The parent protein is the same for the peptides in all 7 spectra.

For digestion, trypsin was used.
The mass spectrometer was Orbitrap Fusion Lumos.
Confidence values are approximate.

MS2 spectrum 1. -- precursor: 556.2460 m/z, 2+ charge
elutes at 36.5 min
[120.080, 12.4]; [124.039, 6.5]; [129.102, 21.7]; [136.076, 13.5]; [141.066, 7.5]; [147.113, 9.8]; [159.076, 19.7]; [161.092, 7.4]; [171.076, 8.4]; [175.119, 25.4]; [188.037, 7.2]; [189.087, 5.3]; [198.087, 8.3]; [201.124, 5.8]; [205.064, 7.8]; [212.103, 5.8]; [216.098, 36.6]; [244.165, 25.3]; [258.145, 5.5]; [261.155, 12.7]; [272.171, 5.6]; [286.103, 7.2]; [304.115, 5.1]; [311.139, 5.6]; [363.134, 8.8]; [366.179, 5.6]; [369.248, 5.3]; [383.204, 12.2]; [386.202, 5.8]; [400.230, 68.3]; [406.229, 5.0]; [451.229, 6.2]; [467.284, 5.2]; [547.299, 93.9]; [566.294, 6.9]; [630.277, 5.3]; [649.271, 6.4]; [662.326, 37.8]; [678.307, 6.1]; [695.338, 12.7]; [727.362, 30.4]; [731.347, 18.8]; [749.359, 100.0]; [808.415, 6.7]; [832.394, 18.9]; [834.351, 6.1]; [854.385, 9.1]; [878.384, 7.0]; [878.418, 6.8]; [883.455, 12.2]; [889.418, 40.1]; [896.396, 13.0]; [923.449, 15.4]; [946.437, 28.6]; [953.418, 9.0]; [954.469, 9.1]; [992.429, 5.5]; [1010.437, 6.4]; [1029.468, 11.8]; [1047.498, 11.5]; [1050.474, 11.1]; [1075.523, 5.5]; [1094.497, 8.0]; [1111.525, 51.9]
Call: TGGM[Oxidation]SDFPQR
Probability: 0.99
Fragment matches: Imm-F (120.08) | b2-H2O (141.07) | b2 (159.08) | y1 (175.12) | b3-H2O (198.09) | int GM[Oxidation] (205.06) | b3 (216.10) | b4 (363.13) | y6-H2O^2+ (366.18) | y3-NH3 (383.20) | y3 (400.23) | y4 (547.30) | y5 (662.33) | y6-H2O (731.35) | y6 (749.36) | y7-CH4SO (832.39) | y7-H2O (878.38) | y8-CH4SO (889.42) | y7 (896.40) | y9-CH4SO (946.44) | y8 (953.42) | y9-H2O (992.43) | y9 (1010.44)

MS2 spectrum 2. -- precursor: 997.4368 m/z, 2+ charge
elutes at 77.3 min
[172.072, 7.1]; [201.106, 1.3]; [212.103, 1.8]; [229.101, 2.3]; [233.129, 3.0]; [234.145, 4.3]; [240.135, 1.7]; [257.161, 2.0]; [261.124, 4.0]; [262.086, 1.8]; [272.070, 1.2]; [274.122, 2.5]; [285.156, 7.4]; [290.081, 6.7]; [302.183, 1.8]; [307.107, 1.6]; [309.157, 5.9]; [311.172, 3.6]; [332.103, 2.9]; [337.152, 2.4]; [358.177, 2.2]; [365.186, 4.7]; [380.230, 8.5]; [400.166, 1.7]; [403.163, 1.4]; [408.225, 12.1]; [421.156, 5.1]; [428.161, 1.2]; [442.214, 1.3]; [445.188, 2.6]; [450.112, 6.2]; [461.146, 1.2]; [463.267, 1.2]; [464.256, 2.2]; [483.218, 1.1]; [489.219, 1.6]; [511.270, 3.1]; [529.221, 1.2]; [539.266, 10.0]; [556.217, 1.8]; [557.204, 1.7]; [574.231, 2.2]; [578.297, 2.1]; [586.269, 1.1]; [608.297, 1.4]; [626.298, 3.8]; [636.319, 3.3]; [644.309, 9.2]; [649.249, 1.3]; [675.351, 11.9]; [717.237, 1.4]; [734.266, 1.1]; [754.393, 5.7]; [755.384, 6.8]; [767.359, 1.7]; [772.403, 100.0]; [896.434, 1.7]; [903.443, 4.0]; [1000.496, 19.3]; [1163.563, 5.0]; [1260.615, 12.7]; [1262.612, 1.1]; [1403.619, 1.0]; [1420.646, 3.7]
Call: GNLC[Carbamidomethyl]EC[Carbamidomethyl]PYPMPPNVMSK
Probability: 0.99
Fragment matches: b2 (172.07) | int PM-CO (201.11) | int PN (212.10) | int PM (229.10) | int PY-CO (233.13) | y2 (234.15) | a3 (257.16) | int PY (261.12) | int C[Carbamidomethyl]E-CO (262.09) | int C[Carbamidomethyl]E-H2O (272.07) | int LC[Carbamidomethyl] (274.12) | b3 (285.16) | int C[Carbamidomethyl]E (290.08) | int PPN (309.16) | int PNV (311.17) | int PYP (358.18) | y3 (365.19) | int LC[Carbamidomethyl]E (403.16) | int PPNV (408.23) | int C[Carbamidomethyl]PY (421.16) | b4-NH3 (428.16) | int PNVM (442.21) | b4 (445.19) | int C[Carbamidomethyl]EC[Carbamidomethyl] (450.11) | y4 (464.26) | int PYPM (489.22) | int PPNVM (539.27) | b5-H2O (556.22) | b5-NH3 (557.20) | b5 (574.23) | y5 (578.30) | int PYPMP (586.27) | int PPNVMS (626.30) | int PMPPNV (636.32) | y6 (675.35) | b6-NH3 (717.24) | b6 (734.27) | y7-H2O (754.39) | y7-NH3 (755.38) | y7 (772.40) | y8 (903.44) | y9 (1000.50) | y10 (1163.56) | y11 (1260.62) | y12-NH3 (1403.62) | y12 (1420.65)

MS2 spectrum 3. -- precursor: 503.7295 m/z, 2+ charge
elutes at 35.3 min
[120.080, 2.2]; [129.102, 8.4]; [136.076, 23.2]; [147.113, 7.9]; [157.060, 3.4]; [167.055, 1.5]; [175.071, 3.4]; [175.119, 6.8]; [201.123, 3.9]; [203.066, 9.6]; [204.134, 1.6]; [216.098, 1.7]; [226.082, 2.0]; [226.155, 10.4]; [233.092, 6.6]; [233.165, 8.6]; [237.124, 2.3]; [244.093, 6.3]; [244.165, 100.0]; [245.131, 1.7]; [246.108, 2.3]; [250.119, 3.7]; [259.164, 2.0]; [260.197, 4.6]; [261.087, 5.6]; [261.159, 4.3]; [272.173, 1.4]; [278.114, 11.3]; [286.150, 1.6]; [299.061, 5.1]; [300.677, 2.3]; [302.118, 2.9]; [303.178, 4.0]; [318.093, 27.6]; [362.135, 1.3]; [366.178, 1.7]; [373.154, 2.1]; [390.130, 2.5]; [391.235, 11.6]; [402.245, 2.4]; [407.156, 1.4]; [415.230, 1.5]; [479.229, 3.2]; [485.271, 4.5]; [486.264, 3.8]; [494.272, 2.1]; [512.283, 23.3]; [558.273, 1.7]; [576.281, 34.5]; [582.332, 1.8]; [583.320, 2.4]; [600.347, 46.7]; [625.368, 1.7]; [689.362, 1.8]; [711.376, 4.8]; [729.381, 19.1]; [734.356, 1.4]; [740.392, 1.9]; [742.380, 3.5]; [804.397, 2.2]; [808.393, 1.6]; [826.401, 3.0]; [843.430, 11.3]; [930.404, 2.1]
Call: SDDLPGM[Oxidation]AGK
Probability: 0.99
Fragment matches: y1-H2O (129.10) | y1 (147.11) | a2 (175.07) | b2 (203.07) | y2 (204.13) | b3 (318.09) | y5-CH4SO (415.23) | y5 (479.23) | y6-CH4SO (512.28) | y6 (576.28) | y7-CH4SO (625.37) | y7 (689.36) | y8-CH4SO (740.39) | y8 (804.40)
Apparently also in the isolation window: YNEPTVQR, 2+, precursor 503.75. Ions: y1 (175.12) | b2 (278.11) | y2 (303.18) | y3 (402.25) | b3 (407.16) | y5 (600.35) | y7 (843.43)

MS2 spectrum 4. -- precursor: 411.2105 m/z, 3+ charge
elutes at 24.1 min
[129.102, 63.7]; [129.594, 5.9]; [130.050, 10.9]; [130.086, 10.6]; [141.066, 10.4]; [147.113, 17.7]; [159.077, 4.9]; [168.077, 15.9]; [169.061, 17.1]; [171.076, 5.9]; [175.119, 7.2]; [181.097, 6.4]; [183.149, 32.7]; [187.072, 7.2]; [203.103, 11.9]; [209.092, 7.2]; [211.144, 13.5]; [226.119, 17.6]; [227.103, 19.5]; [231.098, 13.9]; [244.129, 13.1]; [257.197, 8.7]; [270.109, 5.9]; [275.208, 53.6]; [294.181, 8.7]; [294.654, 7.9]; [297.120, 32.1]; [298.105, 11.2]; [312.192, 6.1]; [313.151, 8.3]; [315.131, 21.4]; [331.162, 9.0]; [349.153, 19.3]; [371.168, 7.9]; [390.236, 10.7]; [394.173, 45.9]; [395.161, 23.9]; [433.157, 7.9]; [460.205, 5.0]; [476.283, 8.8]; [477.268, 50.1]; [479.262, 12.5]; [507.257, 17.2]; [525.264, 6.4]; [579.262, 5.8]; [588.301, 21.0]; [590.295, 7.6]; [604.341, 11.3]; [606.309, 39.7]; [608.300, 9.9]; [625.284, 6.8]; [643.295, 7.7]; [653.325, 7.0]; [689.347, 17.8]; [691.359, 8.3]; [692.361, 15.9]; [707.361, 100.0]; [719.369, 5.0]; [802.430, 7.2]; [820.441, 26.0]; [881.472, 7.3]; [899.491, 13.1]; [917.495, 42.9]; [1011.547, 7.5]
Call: QGEPLTESDKK
Probability: 0.99
Fragment matches: y1-H2O (129.10) | y2-NH3^2+ (129.59) | y1-NH3 (130.09) | y1 (147.11) | int GE-CO (159.08) | b2-H2O (168.08) | b2-NH3 (169.06) | int PL-CO (183.15) | int GE (187.07) | int TE-CO (203.10) | int EP-H2O (209.09) | int PL (211.14) | int EP (227.10) | int TE (231.10) | int DK (244.13) | y2-H2O (257.20) | y2 (275.21) | int PLT-H2O (294.18) | y5-H2O^2+ (294.65) | b3-H2O (297.12) | b3-NH3 (298.11) | int PLT (312.19) | int SDK-H2O (313.15) | b3 (315.13) | int SDK (331.16) | y3 (390.24) | b4-H2O (394.17) | int TESD (433.16) | int ESDK (460.21) | y4 (477.27) | b5-H2O (507.26) | b5 (525.26) | y5-H2O (588.30) | y5 (606.31) | b6-H2O (608.30) | int PLTESD (643.30) | y6-H2O (689.35) | y6 (707.36) | y7-H2O (802.43) | y7 (820.44) | y8-H2O (899.49) | y8 (917.50)

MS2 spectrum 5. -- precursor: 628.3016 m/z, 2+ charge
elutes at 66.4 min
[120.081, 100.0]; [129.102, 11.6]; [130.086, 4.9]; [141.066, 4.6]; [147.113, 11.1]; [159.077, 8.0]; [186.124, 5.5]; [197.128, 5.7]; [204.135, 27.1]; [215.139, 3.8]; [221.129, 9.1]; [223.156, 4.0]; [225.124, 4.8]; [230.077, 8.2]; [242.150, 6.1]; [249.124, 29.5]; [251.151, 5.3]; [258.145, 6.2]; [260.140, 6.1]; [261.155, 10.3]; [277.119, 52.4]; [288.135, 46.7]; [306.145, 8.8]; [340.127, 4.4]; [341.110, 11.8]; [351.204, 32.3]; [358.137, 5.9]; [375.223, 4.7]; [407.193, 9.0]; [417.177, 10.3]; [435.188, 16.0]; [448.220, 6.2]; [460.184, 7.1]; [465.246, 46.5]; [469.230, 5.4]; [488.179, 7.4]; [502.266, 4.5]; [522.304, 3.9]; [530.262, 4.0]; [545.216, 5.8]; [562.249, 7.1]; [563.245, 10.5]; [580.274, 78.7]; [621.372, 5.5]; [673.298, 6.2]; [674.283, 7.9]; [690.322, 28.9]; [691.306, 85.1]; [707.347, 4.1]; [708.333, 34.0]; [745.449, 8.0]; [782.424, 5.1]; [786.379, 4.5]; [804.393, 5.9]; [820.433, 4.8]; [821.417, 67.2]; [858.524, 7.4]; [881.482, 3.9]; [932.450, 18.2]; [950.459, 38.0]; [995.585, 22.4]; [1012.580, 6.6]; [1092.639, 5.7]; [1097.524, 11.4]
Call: GTFEIQDNFGK
Probability: 0.99
Fragment matches: Imm-F (120.08) | y1-H2O (129.10) | y1-NH3 (130.09) | b2-H2O (141.07) | y1 (147.11) | b2 (159.08) | y2-H2O (186.12) | y2 (204.14) | int TF-CO (221.13) | int DN (230.08) | int IQ (242.15) | int TF (249.12) | int FE (277.12) | b3-H2O (288.14) | b3 (306.15) | y3 (351.20) | int QDN (358.14) | a4 (407.19) | b4-H2O (417.18) | b4 (435.19) | y4-NH3 (448.22) | y4 (465.25) | b5-H2O (530.26) | y5-NH3 (563.25) | y5 (580.27) | y6-H2O (690.32) | y6-NH3 (691.31) | y6 (708.33) | y7-NH3 (804.39) | y7 (821.42) | y8-H2O (932.45) | y8 (950.46) | y9 (1097.52)
Apparently also in the isolation window: YPHLSIAVVEK, 2+, precursor 628.36. Ions: y3 (375.22) | y7 (745.45) | b7 (782.42) | y9 (995.59) | y10 (1092.64)

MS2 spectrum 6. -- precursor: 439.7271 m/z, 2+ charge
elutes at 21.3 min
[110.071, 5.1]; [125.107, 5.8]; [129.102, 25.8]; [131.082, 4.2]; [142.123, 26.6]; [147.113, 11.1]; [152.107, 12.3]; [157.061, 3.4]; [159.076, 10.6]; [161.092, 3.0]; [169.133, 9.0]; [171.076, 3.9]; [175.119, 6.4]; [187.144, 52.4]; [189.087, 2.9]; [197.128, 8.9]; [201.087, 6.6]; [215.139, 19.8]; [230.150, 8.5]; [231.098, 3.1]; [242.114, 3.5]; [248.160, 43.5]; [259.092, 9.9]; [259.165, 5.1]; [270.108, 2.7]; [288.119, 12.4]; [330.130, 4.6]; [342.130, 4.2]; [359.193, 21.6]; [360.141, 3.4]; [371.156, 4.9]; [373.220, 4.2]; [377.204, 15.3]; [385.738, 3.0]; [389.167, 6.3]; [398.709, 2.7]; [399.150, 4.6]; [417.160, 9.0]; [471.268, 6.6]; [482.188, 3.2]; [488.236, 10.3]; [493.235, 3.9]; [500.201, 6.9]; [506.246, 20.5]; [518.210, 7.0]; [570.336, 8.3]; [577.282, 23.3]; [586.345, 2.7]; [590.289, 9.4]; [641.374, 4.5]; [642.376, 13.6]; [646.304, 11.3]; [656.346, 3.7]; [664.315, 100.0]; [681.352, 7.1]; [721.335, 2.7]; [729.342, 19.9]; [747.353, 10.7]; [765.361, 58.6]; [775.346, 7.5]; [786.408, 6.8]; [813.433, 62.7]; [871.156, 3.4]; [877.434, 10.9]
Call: LTSAEETK
Probability: 0.99
Fragment matches: y1-H2O (129.10) | int SA-CO (131.08) | y1 (147.11) | int SA (159.08) | int TS-CO (161.09) | int TS-H2O (171.08) | a2 (187.14) | int TS (189.09) | b2-H2O (197.13) | int AE (201.09) | b2 (215.14) | y2-H2O (230.15) | int ET (231.10) | y2 (248.16) | int EE (259.09) | int SAE-H2O (270.11) | int SAE (288.12) | int AEE (330.13) | int EET-H2O (342.13) | y3-H2O (359.19) | int EET (360.14) | y3 (377.20) | int TSAE (389.17) | int SAEE (417.16) | y4-H2O (488.24) | y4 (506.25) | y5 (577.28) | y6-H2O (646.30) | y6 (664.32) | y7-H2O (747.35) | y7 (765.36)

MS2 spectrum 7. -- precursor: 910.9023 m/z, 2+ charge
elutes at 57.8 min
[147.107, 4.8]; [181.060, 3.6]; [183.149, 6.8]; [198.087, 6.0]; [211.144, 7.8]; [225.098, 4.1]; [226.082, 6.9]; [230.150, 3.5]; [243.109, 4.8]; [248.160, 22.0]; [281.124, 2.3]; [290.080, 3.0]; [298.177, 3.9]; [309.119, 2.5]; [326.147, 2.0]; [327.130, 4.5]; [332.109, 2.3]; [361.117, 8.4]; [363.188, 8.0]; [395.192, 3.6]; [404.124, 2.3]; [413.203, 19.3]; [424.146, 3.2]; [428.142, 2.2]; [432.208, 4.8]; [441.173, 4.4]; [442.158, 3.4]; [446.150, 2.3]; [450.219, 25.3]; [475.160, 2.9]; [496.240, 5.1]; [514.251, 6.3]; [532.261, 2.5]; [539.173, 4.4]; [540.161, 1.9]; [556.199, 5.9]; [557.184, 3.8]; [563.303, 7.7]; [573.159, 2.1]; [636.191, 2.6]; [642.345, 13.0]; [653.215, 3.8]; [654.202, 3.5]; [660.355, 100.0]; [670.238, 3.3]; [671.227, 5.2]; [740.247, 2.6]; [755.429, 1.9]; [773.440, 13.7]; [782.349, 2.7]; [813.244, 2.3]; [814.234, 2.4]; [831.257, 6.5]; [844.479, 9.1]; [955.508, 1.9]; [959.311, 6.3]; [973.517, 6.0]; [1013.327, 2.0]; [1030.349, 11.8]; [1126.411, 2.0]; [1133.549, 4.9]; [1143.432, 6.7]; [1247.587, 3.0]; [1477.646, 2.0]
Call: QNTDDNC[Carbamidomethyl]EALPLSDTK
Probability: 0.99
Fragment matches: int LP-CO (183.15) | int LP (211.14) | b2-H2O (225.10) | b2-NH3 (226.08) | y2-H2O (230.15) | b2 (243.11) | y2 (248.16) | int C[Carbamidomethyl]E (290.08) | int PLS (298.18) | b3-H2O (326.15) | b3-NH3 (327.13) | int TDD (332.11) | int C[Carbamidomethyl]EA (361.12) | y3 (363.19) | int NC[Carbamidomethyl]E (404.12) | int PLSD (413.20) | y4-H2O (432.21) | b4-H2O (441.17) | b4-NH3 (442.16) | int NTDD (446.15) | y4 (450.22) | int NC[Carbamidomethyl]EA (475.16) | int PLSDT (514.25) | b5-H2O (556.20) | b5-NH3 (557.18) | y5 (563.30) | y6-H2O (642.35) | y6 (660.36) | b6-H2O (670.24) | b6-NH3 (671.23) | y7-H2O (755.43) | y7 (773.44) | b7-NH3 (831.26) | y8 (844.48) | y9-H2O (955.51) | b8-H2O (959.31) | y9 (973.52) | b9-H2O (1030.35) | y10 (1133.55) | b10-H2O (1143.43) | y11 (1247.59) | y13 (1477.65)

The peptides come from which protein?
Uncharacterized protein (g.18179, A0A1B6FYU9, Cuerna arida).

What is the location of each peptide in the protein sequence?
QNTDDNCEALPLSDTK (142-157), GTFEIQDNFGK (159-169), TGGMSDFPQR (245-254), GNLCECPYPMPPNVMSK (342-358), QGEPLTESDKK (392-402), LTSAEETK (411-418), SDDLPGMAGK (430-439).

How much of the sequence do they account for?
Out of 527 residues, 83; that is 16%.